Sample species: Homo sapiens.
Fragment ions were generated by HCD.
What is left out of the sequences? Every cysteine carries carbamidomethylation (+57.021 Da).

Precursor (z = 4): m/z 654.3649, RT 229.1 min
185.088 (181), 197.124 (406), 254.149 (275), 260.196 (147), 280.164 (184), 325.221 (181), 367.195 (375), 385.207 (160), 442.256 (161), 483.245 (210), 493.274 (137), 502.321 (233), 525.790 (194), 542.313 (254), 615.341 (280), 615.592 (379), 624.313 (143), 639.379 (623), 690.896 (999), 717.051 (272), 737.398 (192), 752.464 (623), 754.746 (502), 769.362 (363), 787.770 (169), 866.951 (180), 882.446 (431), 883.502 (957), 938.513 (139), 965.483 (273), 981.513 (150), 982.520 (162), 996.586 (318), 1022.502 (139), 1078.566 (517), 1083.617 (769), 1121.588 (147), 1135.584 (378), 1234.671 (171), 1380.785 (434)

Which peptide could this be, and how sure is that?
VGPVLSVSHGMGIPSISIMLHELIK (99%)

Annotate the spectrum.
254.149 is b3; 260.196 is y2; 385.207 is internal PSIS; 442.256 is y7^2+; 493.274 is internal LHEL; 502.321 is y4; 542.313 is y9^2+; 615.341 is y23^4+; 615.592 is y23^4+ isotope; 639.379 is y5; 690.896 is y12^2+; 717.051 is y20^3+; 752.464 is y6; 754.746 is y21^3+; 787.770 is y22^3+; 883.502 is y7; 938.513 is y17^2+; 996.586 is y8; 1083.617 is y9; 1380.785 is y12